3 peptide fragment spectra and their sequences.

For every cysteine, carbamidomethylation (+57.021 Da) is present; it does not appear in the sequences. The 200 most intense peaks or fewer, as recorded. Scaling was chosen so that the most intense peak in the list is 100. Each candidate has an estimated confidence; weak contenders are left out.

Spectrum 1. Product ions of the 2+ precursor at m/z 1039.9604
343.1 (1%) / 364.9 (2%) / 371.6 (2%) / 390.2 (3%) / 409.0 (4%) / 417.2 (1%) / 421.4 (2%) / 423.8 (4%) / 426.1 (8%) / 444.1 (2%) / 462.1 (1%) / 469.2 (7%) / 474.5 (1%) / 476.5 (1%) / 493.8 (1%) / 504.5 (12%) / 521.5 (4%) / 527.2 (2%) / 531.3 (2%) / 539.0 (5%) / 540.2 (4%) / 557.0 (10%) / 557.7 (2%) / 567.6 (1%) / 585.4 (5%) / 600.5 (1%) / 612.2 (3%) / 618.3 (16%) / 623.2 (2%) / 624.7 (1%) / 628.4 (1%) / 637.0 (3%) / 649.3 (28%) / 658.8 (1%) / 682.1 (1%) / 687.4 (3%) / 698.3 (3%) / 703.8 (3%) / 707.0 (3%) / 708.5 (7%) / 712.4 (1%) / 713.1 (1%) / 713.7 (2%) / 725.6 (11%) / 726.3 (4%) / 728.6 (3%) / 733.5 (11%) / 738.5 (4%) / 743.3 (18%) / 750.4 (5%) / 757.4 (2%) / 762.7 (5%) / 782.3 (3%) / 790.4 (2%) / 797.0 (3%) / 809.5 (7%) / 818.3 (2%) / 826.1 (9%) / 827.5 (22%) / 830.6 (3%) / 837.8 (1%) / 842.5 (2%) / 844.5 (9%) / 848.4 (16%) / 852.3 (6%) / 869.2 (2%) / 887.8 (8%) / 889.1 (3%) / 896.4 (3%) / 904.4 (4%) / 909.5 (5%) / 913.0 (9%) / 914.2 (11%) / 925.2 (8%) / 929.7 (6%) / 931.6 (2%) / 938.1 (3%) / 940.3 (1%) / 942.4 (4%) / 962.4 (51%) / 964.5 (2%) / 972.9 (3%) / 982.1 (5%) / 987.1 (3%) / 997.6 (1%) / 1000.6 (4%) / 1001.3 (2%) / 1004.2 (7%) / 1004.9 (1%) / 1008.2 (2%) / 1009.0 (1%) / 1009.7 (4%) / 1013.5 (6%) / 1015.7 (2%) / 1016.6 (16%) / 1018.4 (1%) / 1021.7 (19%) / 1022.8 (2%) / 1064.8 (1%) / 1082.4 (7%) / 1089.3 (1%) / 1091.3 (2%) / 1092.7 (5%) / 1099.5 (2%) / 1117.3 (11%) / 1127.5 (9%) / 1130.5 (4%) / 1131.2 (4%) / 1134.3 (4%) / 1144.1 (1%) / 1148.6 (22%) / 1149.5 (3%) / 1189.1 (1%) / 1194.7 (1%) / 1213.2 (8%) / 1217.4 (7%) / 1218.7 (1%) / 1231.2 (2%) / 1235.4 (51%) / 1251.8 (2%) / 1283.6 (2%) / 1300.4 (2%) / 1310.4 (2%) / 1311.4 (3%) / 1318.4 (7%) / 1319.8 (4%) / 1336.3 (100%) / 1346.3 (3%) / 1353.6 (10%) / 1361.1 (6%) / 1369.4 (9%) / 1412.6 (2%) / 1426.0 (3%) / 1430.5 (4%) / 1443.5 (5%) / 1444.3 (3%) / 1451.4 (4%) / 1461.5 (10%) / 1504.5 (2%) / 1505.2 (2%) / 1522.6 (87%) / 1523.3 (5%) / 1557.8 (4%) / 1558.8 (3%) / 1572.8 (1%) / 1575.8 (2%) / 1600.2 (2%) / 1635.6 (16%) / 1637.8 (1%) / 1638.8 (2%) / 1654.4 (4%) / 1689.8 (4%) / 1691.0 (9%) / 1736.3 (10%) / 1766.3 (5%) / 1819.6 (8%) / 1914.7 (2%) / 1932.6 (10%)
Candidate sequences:
- DNLTLWTSDANDDGGDEIK - 0.99
Mass error: -0.7 ppm
Matched intensity: 53%
Backbone bonds with an ion: 13 of 18
From protein: 14-3-3-like protein GF14-D (GF14D, Q2R2W2)
Species: Oryza sativa
Marked peaks:
ion	m/z
y4	504.5
y6 +GG	618.3
y7 +D	733.5
y8 +D	848.4
y9 +N	962.4
y11 +DA	1148.6
y12 +S	1235.4
y13 +T	1336.3
y14 +W	1522.6
y15 +L	1635.6
y17^2+ +LT	925.2
b5	557.0
b6 +W	743.3
b7 +T	844.5
b10 +SDA	1117.3
b13 +NDD	1461.5
b17	1819.6
b18 +I	1932.6
y11-H2O	1130.5
y12-H2O	1217.4
y14-H2O	1504.5
b4-H2O	426.1
b6-H2O	725.6
b7-NH3	827.5
b8-NH3	914.2
b10-H2O	1099.5
b13-H2O	1443.5
b18-H2O	1914.7
y11 iso1	1149.5

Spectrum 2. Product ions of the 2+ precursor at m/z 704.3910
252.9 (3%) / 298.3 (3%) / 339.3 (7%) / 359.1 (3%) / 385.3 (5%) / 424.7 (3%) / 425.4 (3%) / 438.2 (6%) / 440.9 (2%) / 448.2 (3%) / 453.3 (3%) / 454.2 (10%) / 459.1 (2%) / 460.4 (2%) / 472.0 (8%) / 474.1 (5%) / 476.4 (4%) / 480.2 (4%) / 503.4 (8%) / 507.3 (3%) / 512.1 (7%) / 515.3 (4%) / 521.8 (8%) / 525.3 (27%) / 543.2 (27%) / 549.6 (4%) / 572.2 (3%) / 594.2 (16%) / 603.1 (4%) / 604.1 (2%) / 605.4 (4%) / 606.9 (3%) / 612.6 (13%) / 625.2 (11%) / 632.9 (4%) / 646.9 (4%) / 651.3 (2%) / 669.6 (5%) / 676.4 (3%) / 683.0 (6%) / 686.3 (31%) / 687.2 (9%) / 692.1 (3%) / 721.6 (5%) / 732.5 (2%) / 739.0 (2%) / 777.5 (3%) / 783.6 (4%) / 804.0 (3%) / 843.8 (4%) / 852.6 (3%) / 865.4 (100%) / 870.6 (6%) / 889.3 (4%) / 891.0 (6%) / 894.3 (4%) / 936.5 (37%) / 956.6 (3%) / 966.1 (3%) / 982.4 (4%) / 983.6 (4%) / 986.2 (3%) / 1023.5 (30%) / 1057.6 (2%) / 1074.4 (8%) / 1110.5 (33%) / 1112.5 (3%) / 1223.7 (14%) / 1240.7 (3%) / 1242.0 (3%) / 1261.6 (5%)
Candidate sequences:
- ALISSAPVMLFMK - 0.99
Mass error: +0.6 ppm
Matched intensity: 57%
Backbone bonds with an ion: 8 of 12
From protein: Monothiol glutaredoxin-S11 (GRXS11, Q0IWL9)
Species: Oryza sativa
Marked peaks:
ion	m/z
y3 +FMK	425.4
y7	865.4
y8 +A	936.5
y9 +S	1023.5
y10 +S	1110.5
y11 +I	1223.7
y11^2+	612.6
b3 +ALI	298.3
b4 +S	385.3
b6 +SA	543.2
b9 +PVM	870.6
b10 +L	983.6
b12 +FM	1261.6
y5-H2O	651.3
y9-H2O^2+	503.4
b5-H2O	454.2
b6-H2O	525.3
b9-H2O	852.6
b11-H2O	1112.5

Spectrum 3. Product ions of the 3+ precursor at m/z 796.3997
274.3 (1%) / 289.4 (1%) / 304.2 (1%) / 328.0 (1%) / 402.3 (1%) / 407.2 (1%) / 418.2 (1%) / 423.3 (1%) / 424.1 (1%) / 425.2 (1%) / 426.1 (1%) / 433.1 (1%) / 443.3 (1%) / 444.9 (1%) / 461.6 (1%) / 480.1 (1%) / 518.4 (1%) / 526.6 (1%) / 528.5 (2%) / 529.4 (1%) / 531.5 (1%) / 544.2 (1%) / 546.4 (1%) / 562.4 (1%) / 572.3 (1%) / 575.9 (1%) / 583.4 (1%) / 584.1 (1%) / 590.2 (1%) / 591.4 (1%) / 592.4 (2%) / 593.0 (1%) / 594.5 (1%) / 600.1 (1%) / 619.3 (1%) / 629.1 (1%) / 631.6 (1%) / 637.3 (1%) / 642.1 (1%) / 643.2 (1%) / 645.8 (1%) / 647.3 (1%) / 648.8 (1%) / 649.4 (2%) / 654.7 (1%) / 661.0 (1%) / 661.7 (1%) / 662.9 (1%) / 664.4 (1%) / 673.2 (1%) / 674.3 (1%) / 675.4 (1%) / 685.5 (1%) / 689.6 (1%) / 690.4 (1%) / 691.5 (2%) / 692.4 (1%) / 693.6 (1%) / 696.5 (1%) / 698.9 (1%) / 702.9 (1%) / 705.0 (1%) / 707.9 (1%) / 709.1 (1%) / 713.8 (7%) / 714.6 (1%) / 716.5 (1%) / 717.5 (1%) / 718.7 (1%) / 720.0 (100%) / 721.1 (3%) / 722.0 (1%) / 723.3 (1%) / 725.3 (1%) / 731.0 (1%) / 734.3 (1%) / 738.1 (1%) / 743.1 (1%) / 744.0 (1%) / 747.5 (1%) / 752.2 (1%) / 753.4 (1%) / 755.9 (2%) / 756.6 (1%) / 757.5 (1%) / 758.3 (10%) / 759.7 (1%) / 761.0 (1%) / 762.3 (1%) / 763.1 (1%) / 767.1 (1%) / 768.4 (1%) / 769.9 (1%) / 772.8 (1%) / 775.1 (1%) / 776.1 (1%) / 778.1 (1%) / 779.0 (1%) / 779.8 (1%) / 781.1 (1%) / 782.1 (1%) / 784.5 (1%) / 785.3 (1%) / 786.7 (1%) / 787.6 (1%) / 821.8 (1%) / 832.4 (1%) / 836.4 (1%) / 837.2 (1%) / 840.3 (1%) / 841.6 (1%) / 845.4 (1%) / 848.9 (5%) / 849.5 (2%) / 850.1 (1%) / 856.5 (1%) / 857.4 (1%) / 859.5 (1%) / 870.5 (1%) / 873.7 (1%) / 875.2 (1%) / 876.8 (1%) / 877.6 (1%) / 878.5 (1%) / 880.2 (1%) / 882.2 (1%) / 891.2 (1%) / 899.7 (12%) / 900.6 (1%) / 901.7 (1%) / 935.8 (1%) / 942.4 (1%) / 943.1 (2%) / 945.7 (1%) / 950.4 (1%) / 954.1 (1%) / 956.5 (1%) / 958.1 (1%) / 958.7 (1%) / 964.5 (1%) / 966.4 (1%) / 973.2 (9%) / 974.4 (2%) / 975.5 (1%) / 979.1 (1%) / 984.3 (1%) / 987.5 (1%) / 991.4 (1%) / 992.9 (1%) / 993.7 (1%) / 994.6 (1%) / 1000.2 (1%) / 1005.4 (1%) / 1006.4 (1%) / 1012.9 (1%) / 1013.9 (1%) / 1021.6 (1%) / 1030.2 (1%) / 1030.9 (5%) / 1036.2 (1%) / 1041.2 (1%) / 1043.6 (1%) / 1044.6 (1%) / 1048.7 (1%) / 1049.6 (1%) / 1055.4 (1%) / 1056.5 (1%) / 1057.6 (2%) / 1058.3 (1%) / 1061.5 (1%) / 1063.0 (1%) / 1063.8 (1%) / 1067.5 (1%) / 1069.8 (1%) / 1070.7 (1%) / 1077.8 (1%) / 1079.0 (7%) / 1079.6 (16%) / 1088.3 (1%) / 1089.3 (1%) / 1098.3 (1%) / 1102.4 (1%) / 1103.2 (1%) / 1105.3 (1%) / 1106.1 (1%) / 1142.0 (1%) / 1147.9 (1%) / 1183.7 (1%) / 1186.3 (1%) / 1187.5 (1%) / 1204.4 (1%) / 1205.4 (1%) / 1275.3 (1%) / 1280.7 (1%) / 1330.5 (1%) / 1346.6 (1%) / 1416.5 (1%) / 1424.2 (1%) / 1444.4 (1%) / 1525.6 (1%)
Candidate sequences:
- DDPDFTWEVVKPLKWEKPSA - 0.99
Mass error: -3.0 ppm
Matched intensity: 60%
Backbone bonds with an ion: 6 of 19
From protein: S-adenosylmethionine synthase 1 (SAM1, Q0DKY4)
Species: Oryza sativa
Marked peaks:
ion	m/z
y14^2+	848.9
y15^2+ +T	899.7
y16^2+ +F	973.2
y17^2+ +D	1030.9
y18^2+ +P	1079.0
y18^3+	720.0
y19^3+ +D	758.3
y18-H2O^3+	713.8

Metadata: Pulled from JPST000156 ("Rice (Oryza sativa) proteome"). Sample: Oryza sativa. The proteins were cleaved with trypsin. Instrument of acquisition: LTQ Orbitrap. Fragment tolerance: 0.5 m/z.